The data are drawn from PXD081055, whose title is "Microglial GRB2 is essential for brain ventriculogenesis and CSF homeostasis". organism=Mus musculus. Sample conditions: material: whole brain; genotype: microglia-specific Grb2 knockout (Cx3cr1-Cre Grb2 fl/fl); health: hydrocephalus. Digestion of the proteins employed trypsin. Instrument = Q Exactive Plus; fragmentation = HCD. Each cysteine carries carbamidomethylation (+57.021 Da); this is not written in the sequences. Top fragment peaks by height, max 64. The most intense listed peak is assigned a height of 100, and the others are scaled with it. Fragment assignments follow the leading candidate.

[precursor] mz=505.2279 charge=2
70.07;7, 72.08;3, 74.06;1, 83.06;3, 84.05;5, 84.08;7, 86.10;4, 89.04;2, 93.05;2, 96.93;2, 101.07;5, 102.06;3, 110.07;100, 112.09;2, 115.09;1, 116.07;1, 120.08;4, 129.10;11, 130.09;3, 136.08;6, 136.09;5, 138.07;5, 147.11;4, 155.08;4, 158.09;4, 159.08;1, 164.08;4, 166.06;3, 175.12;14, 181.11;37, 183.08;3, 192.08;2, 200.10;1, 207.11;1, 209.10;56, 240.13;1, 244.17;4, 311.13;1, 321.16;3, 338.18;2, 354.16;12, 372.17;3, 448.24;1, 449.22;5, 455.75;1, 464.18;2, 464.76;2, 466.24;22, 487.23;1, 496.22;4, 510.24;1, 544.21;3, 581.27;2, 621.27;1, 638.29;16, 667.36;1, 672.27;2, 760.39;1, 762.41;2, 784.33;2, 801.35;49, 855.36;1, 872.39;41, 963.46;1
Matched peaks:
175.12: y1 +R
338.18: y2 +Y
466.24: y3 +Q
581.27: y4 +D
638.29: y5 +G
801.35: y6 +Y
872.39: y7 +A
209.10: b2 +HA
372.17: b3 +Y
544.21: b5 +GD
672.27: b6 +Q
158.09: y1-NH3
321.16: y2-NH3
621.27: y5-NH3
311.13: y5-NH3++
784.33: y6-NH3
855.36: y7-NH3
354.16: b3-H2O
181.11: a2
496.22: parent-H2O++
464.18: YGDQ internal
84.05: imm(Q-NH3)
101.07: imm(Q)
110.07: imm(H)
112.09: imm(R-NH3)
136.08: imm(Y)
Proposed sequence: HAYGDQYR
Match confidence: very high
Mods: none | Molecular formula: C44H60N14O14 | Calculated mass: 1008.4413 Da | Precursor error: -0.1 ppm | Explained intensity: 78% | Backbone bonds with an ion: 7 of 7 | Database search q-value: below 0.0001 | Protein: Isocitrate dehydrogenase [NADP] cytoplasmic (Idh1, O88844) | Location: 133-140 | Organism: Mus musculus | Measured neutral mass: 1008.441 Da